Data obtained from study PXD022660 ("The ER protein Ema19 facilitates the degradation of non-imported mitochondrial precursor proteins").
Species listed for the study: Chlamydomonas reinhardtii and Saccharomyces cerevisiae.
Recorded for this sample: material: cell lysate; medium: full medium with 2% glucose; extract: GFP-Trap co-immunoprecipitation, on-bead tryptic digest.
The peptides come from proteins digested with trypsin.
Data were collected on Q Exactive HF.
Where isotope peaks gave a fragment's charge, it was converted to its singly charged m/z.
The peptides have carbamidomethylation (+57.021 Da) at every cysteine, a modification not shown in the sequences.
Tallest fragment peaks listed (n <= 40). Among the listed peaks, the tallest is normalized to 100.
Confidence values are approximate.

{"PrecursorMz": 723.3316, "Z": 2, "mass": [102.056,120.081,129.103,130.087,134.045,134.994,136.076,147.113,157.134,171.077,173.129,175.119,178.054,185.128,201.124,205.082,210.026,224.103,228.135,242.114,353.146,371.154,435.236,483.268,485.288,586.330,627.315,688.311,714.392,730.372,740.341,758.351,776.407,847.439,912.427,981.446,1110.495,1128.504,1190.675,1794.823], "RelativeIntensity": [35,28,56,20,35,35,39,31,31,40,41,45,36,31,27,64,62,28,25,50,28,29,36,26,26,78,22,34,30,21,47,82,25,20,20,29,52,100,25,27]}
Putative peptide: LGLGGGGDMPGSELAD
Estimated probability: 0.90
Modifications: none
Chemical formula: C59H96N16O24S
Theoretical neutral mass: 1444.6504 Da
Intensity explained: 43%
Cleavages seen: 6 of 15
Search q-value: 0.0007
Residues whose order the peaks leave open: L1-D8, P10-G11, S12-E13
Peak annotations: 134.045 [y1], 205.082 [y2], 688.311 [y7], 627.315 [b8], 758.351 [b9], 912.427 [b11], 1128.504 [b13], 740.341 [b9-H2O], 981.446 [b12-H2O], 1110.495 [b13-H2O], 224.103 [internal-PGS-H2O], 228.135 [internal-GLG], 242.114 [internal-PGS], 371.154 [internal-PGSE], 102.056 [immonium E]